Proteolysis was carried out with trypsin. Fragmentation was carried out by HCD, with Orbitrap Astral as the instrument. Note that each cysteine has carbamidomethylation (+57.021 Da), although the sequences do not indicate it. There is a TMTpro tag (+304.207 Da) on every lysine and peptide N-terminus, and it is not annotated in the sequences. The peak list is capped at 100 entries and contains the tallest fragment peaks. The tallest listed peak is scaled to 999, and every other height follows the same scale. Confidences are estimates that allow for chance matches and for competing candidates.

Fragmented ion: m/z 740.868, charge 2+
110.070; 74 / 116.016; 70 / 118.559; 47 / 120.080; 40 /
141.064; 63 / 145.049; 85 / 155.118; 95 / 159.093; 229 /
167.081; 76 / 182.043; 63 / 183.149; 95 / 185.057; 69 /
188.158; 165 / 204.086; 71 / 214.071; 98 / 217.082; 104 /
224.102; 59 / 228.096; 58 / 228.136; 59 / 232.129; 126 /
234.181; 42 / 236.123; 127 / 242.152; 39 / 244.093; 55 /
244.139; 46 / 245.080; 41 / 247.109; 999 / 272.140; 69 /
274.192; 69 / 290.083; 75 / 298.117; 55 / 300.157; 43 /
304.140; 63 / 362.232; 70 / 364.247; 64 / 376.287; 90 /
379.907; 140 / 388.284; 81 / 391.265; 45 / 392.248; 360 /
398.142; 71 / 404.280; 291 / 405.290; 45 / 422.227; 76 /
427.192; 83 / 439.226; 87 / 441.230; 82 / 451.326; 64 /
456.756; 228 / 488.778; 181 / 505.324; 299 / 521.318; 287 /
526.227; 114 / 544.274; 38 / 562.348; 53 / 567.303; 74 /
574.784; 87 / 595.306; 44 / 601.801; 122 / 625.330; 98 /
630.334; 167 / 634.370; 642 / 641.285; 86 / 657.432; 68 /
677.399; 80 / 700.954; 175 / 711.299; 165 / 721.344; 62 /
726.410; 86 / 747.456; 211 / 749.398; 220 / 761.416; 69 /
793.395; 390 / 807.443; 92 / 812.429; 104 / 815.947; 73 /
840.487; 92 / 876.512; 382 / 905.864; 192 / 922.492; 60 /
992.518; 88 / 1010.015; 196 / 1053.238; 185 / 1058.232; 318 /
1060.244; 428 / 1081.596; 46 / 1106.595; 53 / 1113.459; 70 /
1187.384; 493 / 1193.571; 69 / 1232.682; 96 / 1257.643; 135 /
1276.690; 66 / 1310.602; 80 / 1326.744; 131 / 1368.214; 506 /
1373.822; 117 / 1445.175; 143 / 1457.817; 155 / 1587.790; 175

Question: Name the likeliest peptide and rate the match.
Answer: SIELEWDGPM, near certain

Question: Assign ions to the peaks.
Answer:
- 159.093: imm. W
- 247.109: y2
- 364.247: a1
- 392.248: b1
- 505.324: b2
- 634.370: b3
- 747.456: b4
- 876.512: b5

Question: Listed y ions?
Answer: y2.

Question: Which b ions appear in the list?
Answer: b1, b2, b3, b4 and b5.

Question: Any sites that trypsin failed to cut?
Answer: None.

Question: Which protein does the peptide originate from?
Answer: Tenascin-R (TNR, Q92752), residues 341 to 350.